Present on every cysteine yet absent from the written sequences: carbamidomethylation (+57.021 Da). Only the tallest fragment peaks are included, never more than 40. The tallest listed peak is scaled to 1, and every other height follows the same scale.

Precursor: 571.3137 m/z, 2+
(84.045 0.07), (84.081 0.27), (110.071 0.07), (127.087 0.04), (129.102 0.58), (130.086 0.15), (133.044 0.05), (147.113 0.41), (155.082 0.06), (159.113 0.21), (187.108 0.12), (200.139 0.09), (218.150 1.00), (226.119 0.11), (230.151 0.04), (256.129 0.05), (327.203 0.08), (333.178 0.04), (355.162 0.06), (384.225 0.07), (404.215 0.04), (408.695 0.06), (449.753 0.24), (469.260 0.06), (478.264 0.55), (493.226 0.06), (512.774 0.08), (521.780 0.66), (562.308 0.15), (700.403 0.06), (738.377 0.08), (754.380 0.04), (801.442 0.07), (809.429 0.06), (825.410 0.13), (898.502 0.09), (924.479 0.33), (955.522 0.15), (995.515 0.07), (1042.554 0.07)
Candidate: VSGPTKPAADAK
Confidence: 99%
Modified residues: none; Theoretical neutral mass: 1140.6139 Da; Share of listed intensity explained: 91%; Bond coverage: 9 of 11; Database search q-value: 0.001; Observed mass: 1140.613 Da; Residues whose order the peaks leave open: K6-A8
Peaks accounted for:
mz,ion
84.081,immonium K-NH3
127.087,GP-CO internal
129.102,y1-H2O
130.086,y1-NH3
147.113,y1
155.082,GP internal
159.113,a2
187.108,b2
200.139,y2-H2O
218.150,y2
226.119,b3-H2O
230.151,TK internal
256.129,GPT internal
327.203,PTK internal
333.178,y3
355.162,PAAD internal
384.225,GPTK internal
404.215,y4
449.753,y9++
469.260,y10-H2O++
478.264,y10++
512.774,y11-H2O++
521.780,y11++
562.308,precursor-H2O++
700.403,y7
801.442,y8
898.502,y9
924.479,b10
955.522,y10
995.515,b11
1042.554,y11

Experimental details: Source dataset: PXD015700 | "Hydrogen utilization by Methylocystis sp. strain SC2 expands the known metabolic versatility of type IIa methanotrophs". Source species: Methylocystis hydrogenophila. Sample details: strain: SC2; material: cells. The protein sample was treated with trypsin for digestion. Tandem mass spectra were obtained on Q Exactive.